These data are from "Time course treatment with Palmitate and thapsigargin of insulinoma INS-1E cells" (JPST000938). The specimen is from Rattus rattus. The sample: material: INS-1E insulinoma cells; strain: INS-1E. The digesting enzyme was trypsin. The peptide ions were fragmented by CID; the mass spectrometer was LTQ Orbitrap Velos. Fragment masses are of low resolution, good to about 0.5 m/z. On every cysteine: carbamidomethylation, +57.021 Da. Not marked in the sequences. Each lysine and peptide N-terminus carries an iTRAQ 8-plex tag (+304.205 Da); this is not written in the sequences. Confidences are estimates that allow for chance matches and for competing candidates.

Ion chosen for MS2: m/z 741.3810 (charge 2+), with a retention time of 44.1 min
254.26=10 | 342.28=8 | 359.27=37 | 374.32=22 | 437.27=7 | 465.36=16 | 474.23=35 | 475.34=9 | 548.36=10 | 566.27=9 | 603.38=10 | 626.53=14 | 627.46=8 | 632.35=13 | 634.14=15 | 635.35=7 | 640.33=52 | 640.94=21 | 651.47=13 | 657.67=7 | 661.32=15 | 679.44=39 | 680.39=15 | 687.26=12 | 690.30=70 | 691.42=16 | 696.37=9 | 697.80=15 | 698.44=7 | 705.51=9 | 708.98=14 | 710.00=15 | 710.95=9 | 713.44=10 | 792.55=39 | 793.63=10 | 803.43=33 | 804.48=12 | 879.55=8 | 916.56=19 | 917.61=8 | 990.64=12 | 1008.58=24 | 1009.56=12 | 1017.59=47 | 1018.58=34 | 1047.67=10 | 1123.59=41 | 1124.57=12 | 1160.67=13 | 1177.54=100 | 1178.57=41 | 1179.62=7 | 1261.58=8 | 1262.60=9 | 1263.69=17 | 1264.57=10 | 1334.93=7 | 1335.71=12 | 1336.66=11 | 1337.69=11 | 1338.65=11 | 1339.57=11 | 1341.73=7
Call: CTLISEDRPS - 99%
Elemental formula: C54[13C]7H104N17[15N]O22S
Share of listed intensity explained: 57%
Cleavages seen: 8 of 9
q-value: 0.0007
Order not fixed by the main ion series: P9-S10
Peak labels: y3-NH3 (342.28); y3 (359.27); a1 (437.27); b1 (465.36); y4 (474.23); y4 iso1 (475.34); b2-H2O (548.36); b2 (566.27); y5 (603.38); b8++ (640.33); a3 (651.47); b3 (679.44); b3 iso1 (680.39); y6 (690.30); y6 iso1 (691.42); b4 (792.55); b4 iso1 (793.63); y7 (803.43); y7 iso1 (804.48); b5 (879.55); y8 (916.56); y8 iso1 (917.61); b6-H2O (990.64); b6 (1008.58); b6 iso1 (1009.56); y9 (1017.59); y9 iso1 (1018.58); b7 (1123.59); b7 iso1 (1124.57); b8-H2O (1261.58); b8-NH3 (1262.60)